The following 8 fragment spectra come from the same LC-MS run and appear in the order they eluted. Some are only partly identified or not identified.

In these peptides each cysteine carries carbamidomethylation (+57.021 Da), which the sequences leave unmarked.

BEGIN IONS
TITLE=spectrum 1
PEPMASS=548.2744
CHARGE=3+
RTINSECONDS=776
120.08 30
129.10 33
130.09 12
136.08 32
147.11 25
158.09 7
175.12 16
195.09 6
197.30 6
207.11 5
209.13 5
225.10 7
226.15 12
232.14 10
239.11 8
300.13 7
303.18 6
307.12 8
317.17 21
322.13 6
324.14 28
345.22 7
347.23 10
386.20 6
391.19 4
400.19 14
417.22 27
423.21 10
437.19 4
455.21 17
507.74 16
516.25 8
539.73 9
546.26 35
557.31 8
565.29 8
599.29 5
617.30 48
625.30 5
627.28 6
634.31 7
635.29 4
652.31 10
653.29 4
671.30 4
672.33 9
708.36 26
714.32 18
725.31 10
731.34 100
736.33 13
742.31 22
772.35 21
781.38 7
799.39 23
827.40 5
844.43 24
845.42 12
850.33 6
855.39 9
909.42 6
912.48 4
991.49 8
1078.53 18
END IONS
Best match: KPW[Oxidation]HSFINAENQR
Reliability: likely, 65%
Lower-ranked matches: KPWH[Oxidation]SFINAENQR - long shot, 5%
The doubt is over which residue is modified.
Peaks accounted for, taking the likeliest candidate: 120.08 (Imm-F), 158.09 (y1-NH3), 175.12 (y1), 209.13 (b2-NH3), 225.10 (int. HS), 226.15 (b2), 300.13 (int. PW[Oxidation]), 303.18 (y2), 391.19 (b6-H2O²⁺), 400.19 (b6²⁺), 417.22 (y3), 437.19 (int. PW[Oxidation]H), 546.26 (y4), 565.29 (b4), 599.29 (y5-H2O), 617.30 (y5), 634.31 (b5-H2O), 635.29 (b5-NH3), 652.31 (b5), 671.30 (int. PW[Oxidation]HSF), 714.32 (y6-NH3), 731.34 (y6), 781.38 (b6-H2O), 799.39 (b6), 827.40 (y7-NH3), 844.43 (y7), 912.48 (b7), 991.49 (y8), 1078.53 (y9)

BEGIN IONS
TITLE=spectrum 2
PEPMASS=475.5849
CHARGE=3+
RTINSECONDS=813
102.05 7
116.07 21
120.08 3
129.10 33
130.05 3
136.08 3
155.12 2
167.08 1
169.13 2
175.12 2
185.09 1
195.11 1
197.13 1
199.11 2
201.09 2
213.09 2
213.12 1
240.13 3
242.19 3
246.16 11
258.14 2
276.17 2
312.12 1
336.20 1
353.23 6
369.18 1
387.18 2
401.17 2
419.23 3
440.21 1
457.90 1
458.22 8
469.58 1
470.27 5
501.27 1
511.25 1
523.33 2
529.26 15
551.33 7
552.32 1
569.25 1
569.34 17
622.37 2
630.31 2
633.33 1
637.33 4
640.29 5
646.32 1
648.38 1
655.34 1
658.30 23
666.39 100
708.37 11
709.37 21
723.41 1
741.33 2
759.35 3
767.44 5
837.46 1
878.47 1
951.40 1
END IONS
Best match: KEEAAETPVRPTP
Reliability: near certain, 99%
Intensity explained: 68%
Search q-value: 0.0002
Specificity: one end was not made by the enzyme
Peaks accounted for: 102.05 (Imm-E), 116.07 (y1), 169.13 (int. PV-CO), 185.09 (b3-H2O²⁺), 197.13 (int. PV), 199.11 (y2-H2O), 201.09 (int. EA), 240.13 (b2-H2O), 258.14 (b2), 276.17 (y5-H2O²⁺), 353.23 (int. PVR), 369.18 (b3-H2O), 387.18 (b3), 401.17 (int. EEAA), 440.21 (b4-H2O), 458.22 (b4), 469.58 (prec-H2O³⁺), 470.27 (y4), 501.27 (a5), 511.25 (b5-H2O), 529.26 (b5), 551.33 (y5-H2O), 569.34 (y5), 630.31 (a6), 640.29 (b6-H2O), 648.38 (y6-H2O), 655.34 (b12²⁺), 658.30 (b6), 666.39 (y6), 741.33 (b7-H2O), 759.35 (b7), 767.44 (y7), 878.47 (y8-H2O)

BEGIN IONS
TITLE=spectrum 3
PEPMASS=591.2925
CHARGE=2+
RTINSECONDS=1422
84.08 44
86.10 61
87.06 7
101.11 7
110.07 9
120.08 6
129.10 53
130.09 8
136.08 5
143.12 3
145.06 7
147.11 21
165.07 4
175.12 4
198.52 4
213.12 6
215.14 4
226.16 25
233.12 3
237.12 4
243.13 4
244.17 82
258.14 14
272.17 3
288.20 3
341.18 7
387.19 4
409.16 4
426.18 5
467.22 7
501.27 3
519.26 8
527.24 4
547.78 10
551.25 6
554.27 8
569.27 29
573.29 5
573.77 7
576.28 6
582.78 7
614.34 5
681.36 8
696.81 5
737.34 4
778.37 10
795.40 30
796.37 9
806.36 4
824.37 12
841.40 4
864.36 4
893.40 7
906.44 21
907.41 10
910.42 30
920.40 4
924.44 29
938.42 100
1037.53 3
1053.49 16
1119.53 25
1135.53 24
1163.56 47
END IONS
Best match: no reliable match

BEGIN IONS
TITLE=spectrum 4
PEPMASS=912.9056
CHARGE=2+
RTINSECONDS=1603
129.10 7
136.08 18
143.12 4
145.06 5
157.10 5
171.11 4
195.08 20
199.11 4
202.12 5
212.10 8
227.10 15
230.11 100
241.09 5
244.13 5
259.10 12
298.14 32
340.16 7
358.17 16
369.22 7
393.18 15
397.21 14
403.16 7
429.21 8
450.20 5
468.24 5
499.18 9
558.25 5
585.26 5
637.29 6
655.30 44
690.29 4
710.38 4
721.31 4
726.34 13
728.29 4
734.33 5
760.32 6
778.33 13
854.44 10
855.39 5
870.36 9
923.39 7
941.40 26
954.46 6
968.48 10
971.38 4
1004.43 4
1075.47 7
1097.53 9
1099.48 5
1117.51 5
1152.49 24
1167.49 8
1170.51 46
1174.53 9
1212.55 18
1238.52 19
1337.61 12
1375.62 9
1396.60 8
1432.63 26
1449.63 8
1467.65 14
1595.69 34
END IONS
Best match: TQYGYDENKAPEAVGS[Dehydrated]N
Reliability: very likely, 85%
Intensity explained: 75%
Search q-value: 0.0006
Peaks accounted for: 129.10 (int. VG-CO), 136.08 (Imm-Y), 143.12 (int. AV-CO), 157.10 (int. VG), 171.11 (int. AV), 199.11 (int. PE-CO), 202.12 (a2), 212.10 (b2-H2O), 227.10 (int. PE), 230.11 (b2), 241.09 (y3-H2O), 259.10 (y3), 298.14 (int. APE), 340.16 (y4-H2O), 358.17 (y4), 393.18 (b3), 397.21 (int. PEAV), 429.21 (y5), 450.20 (b4), 499.18 (int. YGYD), 558.25 (y6), 637.29 (y7-H2O), 655.30 (y7), 690.29 (b12-NH3²⁺), 726.34 (y8), 728.29 (b6), 734.33 (b13²⁺), 854.44 (y9), 968.48 (y10), 971.38 (b8), 1097.53 (y11), 1099.48 (b9), 1152.49 (b10-H2O), 1170.51 (b10), 1212.55 (y12), 1375.62 (y13), 1396.60 (b12), 1432.63 (y14), 1449.63 (b13-H2O), 1467.65 (b13), 1595.69 (y15)

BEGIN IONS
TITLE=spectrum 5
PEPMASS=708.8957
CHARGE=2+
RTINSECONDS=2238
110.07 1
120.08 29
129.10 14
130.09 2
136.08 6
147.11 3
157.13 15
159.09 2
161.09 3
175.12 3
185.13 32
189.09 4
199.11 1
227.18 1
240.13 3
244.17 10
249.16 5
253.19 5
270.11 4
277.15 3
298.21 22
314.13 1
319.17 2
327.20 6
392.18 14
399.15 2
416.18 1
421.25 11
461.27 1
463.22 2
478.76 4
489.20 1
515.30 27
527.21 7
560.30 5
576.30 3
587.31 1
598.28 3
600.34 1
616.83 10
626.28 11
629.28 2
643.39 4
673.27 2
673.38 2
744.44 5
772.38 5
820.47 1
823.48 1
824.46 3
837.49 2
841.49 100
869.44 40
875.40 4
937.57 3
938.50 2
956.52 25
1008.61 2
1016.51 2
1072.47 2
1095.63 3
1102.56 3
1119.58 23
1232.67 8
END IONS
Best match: ALLYDPTKPVGSR
Reliability: near certain, 99%
Intensity explained: 67%
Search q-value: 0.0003
Specificity: one end was not made by the enzyme
Peaks accounted for: 136.08 (Imm-Y), 157.13 (a2), 175.12 (y1), 185.13 (b2), 199.11 (int. PT), 227.18 (int. LL), 249.16 (int. LY-CO), 277.15 (int. LY), 298.21 (b3), 314.13 (int. DPT), 319.17 (y3), 327.20 (int. PTK), 392.18 (int. LYD), 421.25 (y8²⁺), 461.27 (b4), 478.76 (y9²⁺), 515.30 (y5), 560.30 (y10²⁺), 576.30 (b5), 616.83 (y11²⁺), 643.39 (y6), 673.38 (y12²⁺), 744.44 (y7), 823.48 (y8-H2O), 824.46 (y8-NH3), 841.49 (y8), 938.50 (y9-H2O), 956.52 (y9), 1102.56 (y10-NH3), 1119.58 (y10), 1232.67 (y11)

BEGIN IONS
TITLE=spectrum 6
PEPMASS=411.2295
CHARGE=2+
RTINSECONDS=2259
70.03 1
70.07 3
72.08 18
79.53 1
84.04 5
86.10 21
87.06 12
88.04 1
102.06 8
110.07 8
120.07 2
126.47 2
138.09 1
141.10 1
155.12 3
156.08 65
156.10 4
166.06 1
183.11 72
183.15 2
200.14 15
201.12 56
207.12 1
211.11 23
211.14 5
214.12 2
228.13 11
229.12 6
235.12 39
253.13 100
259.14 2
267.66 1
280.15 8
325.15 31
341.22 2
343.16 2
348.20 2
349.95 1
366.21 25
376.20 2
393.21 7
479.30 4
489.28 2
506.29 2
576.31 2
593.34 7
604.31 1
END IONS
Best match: EVNILPH
Reliability: near certain, 98%
Intensity explained: 80%
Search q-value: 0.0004
Specificity: one end was not made by the enzyme
Peaks accounted for: 70.07 (Imm-P), 72.08 (Imm-V), 84.04 (Imm-E-H2O), 86.10 (Imm-L/I), 87.06 (Imm-N), 102.06 (a1), 110.07 (Imm-H), 156.08 (y1), 183.15 (int. LP-CO), 200.14 (int. NI-CO), 201.12 (a2), 211.11 (b2-H2O), 211.14 (int. LP), 214.12 (int. VN), 228.13 (int. NI), 229.12 (b2), 235.12 (y2-H2O), 253.13 (y2), 325.15 (b3-H2O), 341.22 (int. NIL), 343.16 (b3), 348.20 (y3-H2O), 366.21 (y3), 479.30 (y4), 576.31 (y5-NH3), 593.34 (y5)

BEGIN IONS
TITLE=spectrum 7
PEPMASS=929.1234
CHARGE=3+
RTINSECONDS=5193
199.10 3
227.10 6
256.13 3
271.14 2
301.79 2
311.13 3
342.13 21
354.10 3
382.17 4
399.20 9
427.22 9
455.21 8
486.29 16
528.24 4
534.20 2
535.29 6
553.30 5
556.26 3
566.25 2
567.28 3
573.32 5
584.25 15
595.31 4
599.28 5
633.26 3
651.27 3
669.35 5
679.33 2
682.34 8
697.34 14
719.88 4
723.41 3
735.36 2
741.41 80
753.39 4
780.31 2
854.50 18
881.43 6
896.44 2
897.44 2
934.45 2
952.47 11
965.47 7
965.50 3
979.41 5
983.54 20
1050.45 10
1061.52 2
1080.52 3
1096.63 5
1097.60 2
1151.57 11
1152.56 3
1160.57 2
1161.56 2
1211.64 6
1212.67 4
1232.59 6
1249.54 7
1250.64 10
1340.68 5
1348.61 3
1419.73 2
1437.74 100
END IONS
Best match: SVS[Phospho]PTVEAQAQAVPEDIELPASPLEK
Reliability: likely, 65%
Lower-ranked matches: S[Phospho]VSPTVEAQAQAVPEDIELPASPLEK - long shot, 30%
The doubt is over which residue is modified.
Peaks accounted for, taking the likeliest candidate: 227.10 (int. PE), 256.13 (b3-H3PO4), 271.14 (int. AQA), 342.13 (int. PED), 354.10 (b3), 399.20 (int. AQAQ), 427.22 (int. PTVE), 455.21 (int. PEDI), 486.29 (y4), 534.20 (b5-H2O), 553.30 (b6-H3PO4), 573.32 (y5), 584.25 (int. PEDIE), 595.31 (int. PASPLE), 633.26 (b6-H2O), 651.27 (b6), 682.34 (b7-H3PO4), 697.34 (int. PEDIEL), 723.41 (y7-H2O), 741.41 (y7), 753.39 (b8-H3PO4), 780.31 (b7), 854.50 (y8), 881.43 (b9-H3PO4), 952.47 (b10-H3PO4), 979.41 (b9), 983.54 (y9), 1050.45 (b10), 1080.52 (b11-H3PO4), 1096.63 (y10), 1151.57 (b12-H3PO4), 1211.64 (y11), 1249.54 (b12), 1250.64 (b13-H3PO4), 1340.68 (y12), 1348.61 (b13), 1419.73 (y13-H2O), 1437.74 (y13)

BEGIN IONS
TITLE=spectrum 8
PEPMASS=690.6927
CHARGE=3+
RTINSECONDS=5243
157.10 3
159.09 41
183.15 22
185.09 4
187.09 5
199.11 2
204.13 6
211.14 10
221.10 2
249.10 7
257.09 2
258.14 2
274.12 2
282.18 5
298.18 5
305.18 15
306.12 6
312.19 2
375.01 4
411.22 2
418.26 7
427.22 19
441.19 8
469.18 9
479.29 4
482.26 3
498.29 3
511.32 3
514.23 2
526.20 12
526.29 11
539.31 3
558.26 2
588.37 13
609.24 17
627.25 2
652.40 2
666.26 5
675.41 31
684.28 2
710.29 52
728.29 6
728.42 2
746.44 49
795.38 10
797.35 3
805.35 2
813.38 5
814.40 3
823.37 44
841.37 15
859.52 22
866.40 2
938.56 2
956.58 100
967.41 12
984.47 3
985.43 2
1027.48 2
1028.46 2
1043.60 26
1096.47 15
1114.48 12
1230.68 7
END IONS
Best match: [Glu->pyro-Glu]-EHGYGTTIWSPLASGLLTGK
Reliability: likely, 70%
Peaks accounted for: 157.10 (int. SP-CO), 159.09 (Imm-W), 183.15 (int. PL-CO), 185.09 (int. SP), 204.13 (y2), 211.14 (int. PL), 221.10 (a2), 249.10 (b2), 258.14 (int. SGL), 274.12 (int. WS), 282.18 (int. PLA), 298.18 (int. SPL), 305.18 (y3), 306.12 (b3), 418.26 (y4), 441.19 (a4), 469.18 (b4), 514.23 (b9²⁺), 526.20 (b5), 539.31 (int. PLASGL), 588.37 (y6), 609.24 (b6-H2O), 627.25 (b6), 675.41 (y7), 710.29 (b7-H2O), 728.29 (b7), 728.42 (y8-H2O), 746.44 (y8), 823.37 (b8-H2O), 841.37 (b8), 859.52 (y9), 938.56 (y10-H2O), 956.58 (y10), 1043.60 (y11), 1096.47 (b10-H2O), 1114.48 (b10)

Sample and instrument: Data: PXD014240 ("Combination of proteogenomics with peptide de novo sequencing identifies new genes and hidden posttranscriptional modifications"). Sample origin: Sordaria macrospora. Conditions of this sample: strain: R19027 (wild type); genotype: wild type; genome: PRJNA391581; material: mycelium; time: 7 days; medium: BMM liquid medium; method: trypsin digestion, pH 8. Digest: trypsin.